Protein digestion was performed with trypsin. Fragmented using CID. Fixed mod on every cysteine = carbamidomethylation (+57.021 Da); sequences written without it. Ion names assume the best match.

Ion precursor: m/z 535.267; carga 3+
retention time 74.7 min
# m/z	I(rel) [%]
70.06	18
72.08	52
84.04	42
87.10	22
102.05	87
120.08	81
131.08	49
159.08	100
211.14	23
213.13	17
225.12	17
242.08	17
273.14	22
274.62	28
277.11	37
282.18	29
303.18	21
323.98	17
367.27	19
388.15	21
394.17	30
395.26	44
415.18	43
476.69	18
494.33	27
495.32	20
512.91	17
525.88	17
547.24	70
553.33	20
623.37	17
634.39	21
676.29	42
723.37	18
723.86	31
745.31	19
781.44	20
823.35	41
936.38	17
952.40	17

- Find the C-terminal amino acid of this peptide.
  It is arginine (R).

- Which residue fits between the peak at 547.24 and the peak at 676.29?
  The match is glutamate (E): gap 129.05, residue mass 129.04.

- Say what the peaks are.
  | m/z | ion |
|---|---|
| 303.18 | y2 +QR |
| 547.24 | y4 +DE |
| 676.29 | y5 +E |
| 823.35 | y6 +F |
| 952.40 | y7 +E |
| 723.37 | y12^2 |
| 159.08 | b2 +SA |
| 553.33 | b6 |
| 781.44 | b8 +VE |
| 634.39 | b7-H2O |
| 131.08 | a2 |
| 282.18 | internal API |
| 395.26 | internal PIAL |
| 494.33 | internal PIALV |
| 623.37 | internal PIALVE |
| 70.06 | Imm-P |
| 72.08 | Imm-V |
| 84.04 | Imm-E-H2O |
| 102.05 | Imm-E |
| 120.08 | Imm-F |

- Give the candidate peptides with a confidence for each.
  SAPIALVEFEDEQR
Confidence: confident

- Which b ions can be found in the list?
  b2, b6 and b8.

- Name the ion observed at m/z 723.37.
  For m/z 723.37, the assignment is y12^2: the last 12 residues (PIALVEFEDEQR), charge 2+.

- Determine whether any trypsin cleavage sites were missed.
  None were missed.